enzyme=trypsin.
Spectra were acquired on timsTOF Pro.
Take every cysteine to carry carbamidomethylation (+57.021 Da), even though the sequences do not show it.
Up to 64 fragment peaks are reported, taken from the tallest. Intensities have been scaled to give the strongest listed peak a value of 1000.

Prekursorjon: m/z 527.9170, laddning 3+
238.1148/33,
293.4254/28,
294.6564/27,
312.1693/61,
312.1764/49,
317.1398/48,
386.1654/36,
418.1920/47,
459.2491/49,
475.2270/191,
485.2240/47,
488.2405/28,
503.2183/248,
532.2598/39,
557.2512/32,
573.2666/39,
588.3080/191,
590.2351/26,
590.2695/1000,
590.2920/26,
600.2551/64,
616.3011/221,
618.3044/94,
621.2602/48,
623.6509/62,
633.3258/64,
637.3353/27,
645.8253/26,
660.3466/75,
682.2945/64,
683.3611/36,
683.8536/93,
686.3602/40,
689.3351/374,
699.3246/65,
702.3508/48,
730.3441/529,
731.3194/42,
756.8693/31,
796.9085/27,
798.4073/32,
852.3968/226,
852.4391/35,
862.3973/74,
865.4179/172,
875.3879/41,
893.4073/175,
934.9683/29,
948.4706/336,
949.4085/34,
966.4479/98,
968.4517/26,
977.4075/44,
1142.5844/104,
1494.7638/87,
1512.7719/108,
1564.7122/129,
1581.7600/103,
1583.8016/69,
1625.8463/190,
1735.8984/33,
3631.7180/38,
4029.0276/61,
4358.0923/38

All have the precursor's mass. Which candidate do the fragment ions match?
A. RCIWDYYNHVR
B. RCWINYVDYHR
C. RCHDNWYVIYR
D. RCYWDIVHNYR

B, which is RCWINYVDYHR. Ion types: b and y; matched: 4 for A, 10 for B, 1 for C and 1 for D.

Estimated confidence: 0.99
Assignments: 312.1764 (y2), 317.1398 (b2), 418.1920 (y6-NH3²⁺), 475.2270 (a3), 503.2183 (b3), 588.3080 (a4), 590.2695 (y4), 616.3011 (b4), 689.3351 (y5), 702.3508 (a5), 730.3441 (b5), 852.3968 (y6), 865.4179 (a6), 875.3879 (b6-H2O), 893.4073 (b6), 949.4085 (y7-NH3), 966.4479 (y7)